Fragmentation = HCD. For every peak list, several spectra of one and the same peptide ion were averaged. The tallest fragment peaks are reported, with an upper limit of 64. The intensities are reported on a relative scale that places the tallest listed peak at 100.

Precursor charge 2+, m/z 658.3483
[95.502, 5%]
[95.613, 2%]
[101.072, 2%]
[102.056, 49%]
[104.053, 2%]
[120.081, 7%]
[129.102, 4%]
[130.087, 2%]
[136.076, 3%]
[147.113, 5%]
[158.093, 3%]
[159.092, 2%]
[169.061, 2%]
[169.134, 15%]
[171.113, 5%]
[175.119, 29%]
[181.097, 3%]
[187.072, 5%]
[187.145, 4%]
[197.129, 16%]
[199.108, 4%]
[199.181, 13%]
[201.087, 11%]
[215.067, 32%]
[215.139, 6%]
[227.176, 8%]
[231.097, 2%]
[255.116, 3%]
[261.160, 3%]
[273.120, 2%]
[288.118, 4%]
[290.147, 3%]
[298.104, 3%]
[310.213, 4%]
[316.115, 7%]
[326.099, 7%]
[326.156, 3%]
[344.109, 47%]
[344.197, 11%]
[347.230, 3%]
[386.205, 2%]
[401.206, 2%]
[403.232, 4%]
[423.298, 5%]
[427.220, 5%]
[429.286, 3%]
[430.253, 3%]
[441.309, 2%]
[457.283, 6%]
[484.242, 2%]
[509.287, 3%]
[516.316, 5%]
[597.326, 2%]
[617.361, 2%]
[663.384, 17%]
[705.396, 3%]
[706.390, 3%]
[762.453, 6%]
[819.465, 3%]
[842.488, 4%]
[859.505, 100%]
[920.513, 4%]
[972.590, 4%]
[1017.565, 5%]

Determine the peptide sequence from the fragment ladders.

A precursor at m/z 658.3483 with charge 2+ means a neutral mass of 1314.682 Da.

Beginning at water plus a proton (19.018), read the y ions from the C-terminus:
y1 175.119: +156.101 = R
y2 290.147: +115.028 = D
y3 403.232: +113.085 = L/I
y4 516.316: +113.084 = L/I
y5 663.384: +147.068 = F
y6 762.453: +99.069 = V
y7 859.505: +97.052 = P
y8 972.590: +113.085 = L/I
Remainder from the last y ion to MH+: 343.10 = a gap (residues unknown)

Beginning at a proton (1.007), read the b ions from the N-terminus:
b ion 215.067: +214.060 = a gap (residues unknown)
b ion 344.109: +129.042 = E

These steps get as far as [214.060 Da]ELPVFLLDR, leaving the gaps open. Mass does not tell L from I, so L stands for either.

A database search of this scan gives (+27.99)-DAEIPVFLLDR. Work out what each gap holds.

214.060 = (+27.99)-DA (calculated 214.059)
Peptide mass: 1314.682 Da (calculated).

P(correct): 0.99
Annotation: y7+ = 859.505, E immonium = 102.056, b3+ = 344.109, b2+ = 215.067, y1+ = 175.119, y5+ = 663.384, internal PV = 197.129, internal PV-CO = 169.134, internal LL-CO = 199.181, internal AE = 201.087, internal PVF = 344.197, internal LL = 227.176, a3+ = 316.115, b3-H2O+ = 326.099, F immonium = 120.081, y6+ = 762.453, internal IPVF = 457.283, a2+ = 187.072, y4+ = 516.316, y3+ = 403.232, internal IPV = 310.213, y8+ = 972.590, y7++ = 430.253, internal FL = 261.160, y1-NH3+ = 158.093, y2+ = 290.147, y3-NH3+ = 386.205, y2-NH3+ = 273.120